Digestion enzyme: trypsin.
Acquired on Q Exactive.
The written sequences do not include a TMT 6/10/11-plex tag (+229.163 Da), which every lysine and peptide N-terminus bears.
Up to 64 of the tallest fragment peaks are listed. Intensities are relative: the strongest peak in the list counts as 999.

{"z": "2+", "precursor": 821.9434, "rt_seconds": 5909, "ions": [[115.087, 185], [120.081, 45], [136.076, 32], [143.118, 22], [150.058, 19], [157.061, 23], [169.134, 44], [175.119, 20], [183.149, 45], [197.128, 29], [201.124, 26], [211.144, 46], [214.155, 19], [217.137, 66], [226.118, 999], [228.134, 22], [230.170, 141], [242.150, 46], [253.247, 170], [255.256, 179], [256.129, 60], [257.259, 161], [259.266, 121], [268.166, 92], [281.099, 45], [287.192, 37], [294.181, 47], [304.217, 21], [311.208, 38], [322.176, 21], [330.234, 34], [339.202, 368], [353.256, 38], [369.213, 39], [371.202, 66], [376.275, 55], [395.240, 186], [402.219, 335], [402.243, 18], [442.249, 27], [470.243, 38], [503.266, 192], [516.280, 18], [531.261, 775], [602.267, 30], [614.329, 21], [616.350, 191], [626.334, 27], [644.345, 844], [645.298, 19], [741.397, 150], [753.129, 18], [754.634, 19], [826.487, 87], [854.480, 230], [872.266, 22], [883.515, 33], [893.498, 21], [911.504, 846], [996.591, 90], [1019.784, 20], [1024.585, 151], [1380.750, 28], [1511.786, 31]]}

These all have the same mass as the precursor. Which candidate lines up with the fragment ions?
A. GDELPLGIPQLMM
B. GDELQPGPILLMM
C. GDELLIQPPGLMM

A.

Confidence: 99%
Annotation: 150.058 is y(1), 281.099 is y(2), 287.192 is b(1), 402.219 is b(2), 531.261 is b(3), 644.345 is b(4), 741.397 is b(5), 854.480 is b(6), 911.504 is b(7), 1024.585 is b(8), 602.267 is y(5)-NH3, 626.334 is b(4)-H2O, 893.498 is b(7)-H2O, 503.266 is a(3), 616.350 is a(4), 826.487 is a(6), 883.515 is a(7), 996.591 is a(8), 183.149 is int LP-CO, 211.144 is int LP, 214.155 is int QL-CO, 226.118 is int PQ, 242.150 is int QL, 268.166 is int PLG, 339.202 is int IPQ, 470.243 is int PQLM, 230.170 is whole tag